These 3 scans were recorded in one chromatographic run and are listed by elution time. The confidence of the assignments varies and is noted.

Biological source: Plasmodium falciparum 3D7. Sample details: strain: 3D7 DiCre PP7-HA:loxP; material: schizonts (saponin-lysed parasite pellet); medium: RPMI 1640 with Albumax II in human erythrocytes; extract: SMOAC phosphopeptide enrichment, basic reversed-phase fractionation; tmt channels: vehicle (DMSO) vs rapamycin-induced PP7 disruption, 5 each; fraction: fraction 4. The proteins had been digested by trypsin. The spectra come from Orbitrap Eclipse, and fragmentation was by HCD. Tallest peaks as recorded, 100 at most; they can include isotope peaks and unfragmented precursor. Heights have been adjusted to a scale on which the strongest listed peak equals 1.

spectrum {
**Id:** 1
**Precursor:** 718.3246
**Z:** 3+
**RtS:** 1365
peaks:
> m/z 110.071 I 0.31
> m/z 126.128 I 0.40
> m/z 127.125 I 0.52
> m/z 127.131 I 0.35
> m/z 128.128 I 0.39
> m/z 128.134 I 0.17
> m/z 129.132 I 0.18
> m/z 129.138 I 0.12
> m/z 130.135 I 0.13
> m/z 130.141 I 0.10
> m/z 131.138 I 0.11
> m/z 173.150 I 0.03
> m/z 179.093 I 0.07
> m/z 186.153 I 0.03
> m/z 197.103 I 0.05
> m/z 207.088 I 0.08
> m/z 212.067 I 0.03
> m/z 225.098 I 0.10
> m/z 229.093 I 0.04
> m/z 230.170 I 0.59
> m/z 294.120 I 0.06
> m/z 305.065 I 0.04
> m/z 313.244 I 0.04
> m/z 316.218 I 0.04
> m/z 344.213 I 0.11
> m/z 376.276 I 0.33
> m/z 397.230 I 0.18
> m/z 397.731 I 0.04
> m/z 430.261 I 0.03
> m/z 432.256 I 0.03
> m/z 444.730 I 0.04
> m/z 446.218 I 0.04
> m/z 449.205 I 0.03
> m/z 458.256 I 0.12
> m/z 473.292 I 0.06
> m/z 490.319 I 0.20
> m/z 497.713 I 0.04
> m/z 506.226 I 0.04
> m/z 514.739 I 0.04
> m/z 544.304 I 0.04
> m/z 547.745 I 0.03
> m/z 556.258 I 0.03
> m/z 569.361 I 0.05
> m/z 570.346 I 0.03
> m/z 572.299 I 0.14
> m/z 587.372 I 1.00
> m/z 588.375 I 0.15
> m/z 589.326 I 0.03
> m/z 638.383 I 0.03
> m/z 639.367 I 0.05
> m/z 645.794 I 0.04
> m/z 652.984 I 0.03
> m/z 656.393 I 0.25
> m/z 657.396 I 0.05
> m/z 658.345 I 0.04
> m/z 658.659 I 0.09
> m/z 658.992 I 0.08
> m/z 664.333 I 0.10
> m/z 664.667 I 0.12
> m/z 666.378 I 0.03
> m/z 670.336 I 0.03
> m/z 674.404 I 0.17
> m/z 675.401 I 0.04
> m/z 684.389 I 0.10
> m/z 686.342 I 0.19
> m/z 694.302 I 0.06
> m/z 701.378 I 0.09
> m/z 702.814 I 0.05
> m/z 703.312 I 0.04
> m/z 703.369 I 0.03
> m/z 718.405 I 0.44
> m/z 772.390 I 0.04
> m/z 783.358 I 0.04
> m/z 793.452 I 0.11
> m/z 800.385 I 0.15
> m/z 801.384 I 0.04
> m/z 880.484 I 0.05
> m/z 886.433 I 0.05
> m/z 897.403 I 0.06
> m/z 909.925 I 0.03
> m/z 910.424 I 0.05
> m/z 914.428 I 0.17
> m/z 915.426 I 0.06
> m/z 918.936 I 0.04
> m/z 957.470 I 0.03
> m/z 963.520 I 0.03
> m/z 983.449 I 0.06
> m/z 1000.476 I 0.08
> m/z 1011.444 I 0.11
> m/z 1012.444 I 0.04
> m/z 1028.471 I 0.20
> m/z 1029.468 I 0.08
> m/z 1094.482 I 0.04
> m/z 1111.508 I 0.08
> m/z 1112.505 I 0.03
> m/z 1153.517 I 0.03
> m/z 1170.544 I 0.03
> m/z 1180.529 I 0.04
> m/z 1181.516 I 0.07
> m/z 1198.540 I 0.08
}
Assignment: [+229.1629]-NNNNNNNM[+15.9949]SHS[+79.9663]PNK[+229.1629]
Match probability: 95%
Fragment annotation: 376.276 [y1] | 490.319 [y2] | 587.372 [y3] | 446.218 [y5(2+)] | 344.213 [b1] | 458.256 [b2] | 572.299 [b3] | 686.342 [b4] | 800.385 [b5] | 914.428 [b6] | 1028.471 [b7] | 473.292 [y2-NH3] | 569.361 [y3-H2O] | 570.346 [y3-NH3] | 656.393 [y4-H3PO4] | 793.452 [y5-H3PO4] | 397.230 [y5-H3PO4(2+)] | 880.484 [y6-H3PO4] | 783.358 [b5-NH3] | 897.403 [b6-NH3] | 1011.444 [b7-NH3] | 1111.508 [b8-CH4SO] | 1198.540 [b9-CH4SO] | 316.218 [a1] | 430.261 [a2] | 544.304 [a3] | 658.345 [a4] | 772.390 [a5] | 886.433 [a6] | 1000.476 [a7] | 197.103 [internal SH-CO] | 207.088 [internal SH-H2O] | 225.098 [internal SH] | 229.093 [internal NN] | 305.065 [internal HS[+79.9663]] | 110.071 [immonium H] | 230.170 [tag ion] | 126.128 [reporter] | 127.125 [reporter] | 127.131 [reporter] | 128.128 [reporter] | 128.134 [reporter] | 129.132 [reporter] | 129.138 [reporter] | 130.135 [reporter] | 130.141 [reporter] | 131.138 [reporter] | 397.731 [y5-H3PO4(2+) isotope] | 588.375 [y3 isotope] | 657.396 [y4-H3PO4 isotope] | 801.384 [b5 isotope] | 915.426 [b6 isotope] | 1012.444 [b7-NH3 isotope] | 1029.468 [b7 isotope] | 1112.505 [b8-CH4SO isotope]

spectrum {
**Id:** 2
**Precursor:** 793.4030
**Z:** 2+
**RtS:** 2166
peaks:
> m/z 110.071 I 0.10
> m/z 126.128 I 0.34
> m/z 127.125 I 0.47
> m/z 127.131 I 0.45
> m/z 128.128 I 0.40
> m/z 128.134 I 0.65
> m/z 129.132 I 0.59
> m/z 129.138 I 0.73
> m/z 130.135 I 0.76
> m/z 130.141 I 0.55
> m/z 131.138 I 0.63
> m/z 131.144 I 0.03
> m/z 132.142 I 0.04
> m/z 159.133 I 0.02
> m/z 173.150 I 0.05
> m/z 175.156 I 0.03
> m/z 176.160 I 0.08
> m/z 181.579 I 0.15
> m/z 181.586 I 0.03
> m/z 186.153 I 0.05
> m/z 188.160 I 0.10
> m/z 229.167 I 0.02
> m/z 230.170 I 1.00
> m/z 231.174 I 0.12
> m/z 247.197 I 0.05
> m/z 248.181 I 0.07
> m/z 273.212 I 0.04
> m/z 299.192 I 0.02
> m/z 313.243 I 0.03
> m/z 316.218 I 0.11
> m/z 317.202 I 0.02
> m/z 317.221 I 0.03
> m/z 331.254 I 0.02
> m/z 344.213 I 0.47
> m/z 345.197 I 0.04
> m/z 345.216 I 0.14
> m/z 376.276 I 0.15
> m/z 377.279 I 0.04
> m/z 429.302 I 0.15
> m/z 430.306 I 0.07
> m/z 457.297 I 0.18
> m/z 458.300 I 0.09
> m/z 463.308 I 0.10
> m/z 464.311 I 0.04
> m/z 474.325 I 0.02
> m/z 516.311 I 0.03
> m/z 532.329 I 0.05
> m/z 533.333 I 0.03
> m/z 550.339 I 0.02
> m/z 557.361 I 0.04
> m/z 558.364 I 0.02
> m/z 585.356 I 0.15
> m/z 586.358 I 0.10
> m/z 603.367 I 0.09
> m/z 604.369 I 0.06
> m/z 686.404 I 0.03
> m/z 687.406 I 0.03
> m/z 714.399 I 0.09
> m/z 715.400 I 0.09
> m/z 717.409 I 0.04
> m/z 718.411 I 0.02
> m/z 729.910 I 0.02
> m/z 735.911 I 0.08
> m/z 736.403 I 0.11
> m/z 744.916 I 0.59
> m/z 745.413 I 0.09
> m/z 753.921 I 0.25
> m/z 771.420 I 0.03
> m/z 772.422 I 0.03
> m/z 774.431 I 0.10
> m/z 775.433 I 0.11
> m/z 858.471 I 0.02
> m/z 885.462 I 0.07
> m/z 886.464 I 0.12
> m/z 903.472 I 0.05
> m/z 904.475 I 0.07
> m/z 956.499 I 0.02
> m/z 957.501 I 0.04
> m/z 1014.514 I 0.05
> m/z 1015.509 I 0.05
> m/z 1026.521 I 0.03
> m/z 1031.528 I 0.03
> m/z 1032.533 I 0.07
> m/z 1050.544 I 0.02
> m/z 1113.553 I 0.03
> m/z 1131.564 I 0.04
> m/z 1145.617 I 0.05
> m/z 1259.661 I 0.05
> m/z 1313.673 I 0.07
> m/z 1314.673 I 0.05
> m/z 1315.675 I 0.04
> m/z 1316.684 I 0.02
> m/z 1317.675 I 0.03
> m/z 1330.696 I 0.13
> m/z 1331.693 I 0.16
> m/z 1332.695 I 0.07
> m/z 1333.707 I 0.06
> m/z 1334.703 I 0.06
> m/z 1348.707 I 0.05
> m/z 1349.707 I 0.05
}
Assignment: [+229.1629]-NIQEGNAS[+79.9663]SK[+229.1629]
Match probability: 95%
Fragment annotation: 376.276 [y1] | 463.308 [y2] | 344.213 [b1] | 457.297 [b2] | 585.356 [b3] | 714.399 [b4] | 771.420 [b5] | 885.462 [b6] | 956.499 [b7] | 532.329 [y3-H3PO4] | 603.367 [y4-H3PO4] | 717.409 [y5-H3PO4] | 774.431 [y6-H3PO4] | 903.472 [y7-H3PO4] | 1031.528 [y8-H3PO4] | 316.218 [a1] | 429.302 [a2] | 557.361 [a3] | 686.404 [a4] | 230.170 [tag ion] | 126.128 [reporter] | 127.125 [reporter] | 127.131 [reporter] | 128.128 [reporter] | 128.134 [reporter] | 129.132 [reporter] | 129.138 [reporter] | 130.135 [reporter] | 130.141 [reporter] | 131.138 [reporter] | 131.144 [reporter] | 132.142 [reporter isotope] | 231.174 [tag ion isotope] | 317.221 [a1 isotope] | 345.216 [b1 isotope] | 377.279 [y1 isotope] | 430.306 [a2 isotope] | 458.300 [b2 isotope] | 464.311 [y2 isotope] | 533.333 [y3-H3PO4 isotope] | 558.364 [a3 isotope] | 586.358 [b3 isotope] | 604.369 [y4-H3PO4 isotope] | 715.400 [b4 isotope] | 718.411 [y5-H3PO4 isotope] | 772.422 [b5 isotope]

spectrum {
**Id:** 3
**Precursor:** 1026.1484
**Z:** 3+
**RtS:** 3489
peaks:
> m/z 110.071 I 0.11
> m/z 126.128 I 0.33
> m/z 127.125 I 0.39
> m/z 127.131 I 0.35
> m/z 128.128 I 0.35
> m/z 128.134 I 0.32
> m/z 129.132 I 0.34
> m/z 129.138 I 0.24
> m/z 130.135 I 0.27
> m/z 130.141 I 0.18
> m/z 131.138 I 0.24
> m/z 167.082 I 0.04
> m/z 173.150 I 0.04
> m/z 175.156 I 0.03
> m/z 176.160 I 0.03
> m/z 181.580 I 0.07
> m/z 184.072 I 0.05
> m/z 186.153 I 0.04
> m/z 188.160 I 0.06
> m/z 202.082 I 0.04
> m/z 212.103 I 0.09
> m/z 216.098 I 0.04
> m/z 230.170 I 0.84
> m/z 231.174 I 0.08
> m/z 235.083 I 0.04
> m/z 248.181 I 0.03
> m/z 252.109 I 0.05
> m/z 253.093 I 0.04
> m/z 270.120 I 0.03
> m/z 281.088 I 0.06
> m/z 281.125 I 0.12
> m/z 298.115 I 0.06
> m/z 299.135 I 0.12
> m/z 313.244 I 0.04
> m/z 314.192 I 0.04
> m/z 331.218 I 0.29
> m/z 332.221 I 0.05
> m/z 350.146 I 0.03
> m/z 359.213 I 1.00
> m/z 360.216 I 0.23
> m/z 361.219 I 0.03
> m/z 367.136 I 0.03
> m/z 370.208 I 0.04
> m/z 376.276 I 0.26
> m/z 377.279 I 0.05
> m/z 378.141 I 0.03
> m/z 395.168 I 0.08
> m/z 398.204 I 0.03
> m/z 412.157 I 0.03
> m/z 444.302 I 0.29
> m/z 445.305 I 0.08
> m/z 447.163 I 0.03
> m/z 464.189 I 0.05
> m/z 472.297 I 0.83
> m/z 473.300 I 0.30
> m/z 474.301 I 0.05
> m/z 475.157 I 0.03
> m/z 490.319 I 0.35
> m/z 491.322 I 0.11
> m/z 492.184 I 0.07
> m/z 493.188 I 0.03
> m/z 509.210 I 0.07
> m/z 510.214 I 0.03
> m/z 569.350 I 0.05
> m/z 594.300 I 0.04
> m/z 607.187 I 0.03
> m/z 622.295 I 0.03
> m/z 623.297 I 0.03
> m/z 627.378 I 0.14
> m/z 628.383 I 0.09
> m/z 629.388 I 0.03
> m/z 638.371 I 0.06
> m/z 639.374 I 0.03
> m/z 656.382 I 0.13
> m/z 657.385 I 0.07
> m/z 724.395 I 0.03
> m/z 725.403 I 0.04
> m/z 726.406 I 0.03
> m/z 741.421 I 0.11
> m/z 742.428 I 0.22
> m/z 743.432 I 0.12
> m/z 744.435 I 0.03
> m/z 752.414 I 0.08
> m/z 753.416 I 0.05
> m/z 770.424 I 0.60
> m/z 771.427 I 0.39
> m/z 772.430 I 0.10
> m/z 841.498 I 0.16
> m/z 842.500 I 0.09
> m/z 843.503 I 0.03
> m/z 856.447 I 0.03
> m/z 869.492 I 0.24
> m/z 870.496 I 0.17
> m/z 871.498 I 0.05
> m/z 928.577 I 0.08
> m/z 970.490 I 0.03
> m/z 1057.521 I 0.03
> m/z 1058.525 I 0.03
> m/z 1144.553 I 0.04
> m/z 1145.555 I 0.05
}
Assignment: [+229.1629]-EIPSNVPNS[+79.9663]NNLTNESSNDNHNK[+229.1629]
Match probability: 65%
Competing matches: [+229.1629]-EIPSNVPNSNNLT[+79.9663]NESSNDNHNK[+229.1629] (confidence 35%)
These differ only in where the modification sits.
Fragment annotation, assuming the first: 376.276 [y1] | 490.319 [y2] | 627.378 [y3] | 314.192 [y3(2+)] | 741.421 [y4] | 856.447 [y5] | 970.490 [y6] | 1057.521 [y7] | 1144.553 [y8] | 359.213 [b1] | 472.297 [b2] | 569.350 [b3] | 656.382 [b4] | 770.424 [b5] | 869.492 [b6] | 724.395 [y4-NH3] | 638.371 [b4-H2O] | 752.414 [b5-H2O] | 331.218 [a1] | 444.302 [a2] | 628.383 [a4] | 742.428 [a5] | 841.498 [a6] | 184.072 [internal SN-H2O] | 202.082 [internal SN] | 212.103 [internal PN] | 216.098 [internal TN] | 252.109 [internal NH] | 281.125 [internal PSN-H2O] | 299.135 [internal PSN] | 367.136 [internal DNH] | 398.204 [internal PSNV] | 607.187 [internal PNS[+79.9663]NN] | 110.071 [immonium H] | 230.170 [tag ion] | 126.128 [reporter] | 127.125 [reporter] | 127.131 [reporter] | 128.128 [reporter] | 128.134 [reporter] | 129.132 [reporter] | 129.138 [reporter] | 130.135 [reporter] | 130.141 [reporter] | 131.138 [reporter] | 231.174 [tag ion isotope] | 332.221 [a1 isotope] | 360.216 [b1 isotope] | 361.219 [b1 2nd isotope] | 377.279 [y1 isotope] | 445.305 [a2 isotope] | 473.300 [b2 isotope] | 474.301 [b2 2nd isotope] | 491.322 [y2 isotope] | 629.388 [a4 isotope] | 639.374 [b4-H2O isotope] | 657.385 [b4 isotope] | 743.432 [a5 isotope] | 744.435 [a5 2nd isotope] | 753.416 [b5-H2O isotope] | 771.427 [b5 isotope] | 772.430 [b5 2nd isotope] | 842.500 [a6 isotope] | 843.503 [a6 2nd isotope] | 870.496 [b6 isotope] | 871.498 [b6 2nd isotope] | 1058.525 [y7 isotope] | 1145.555 [y8 isotope]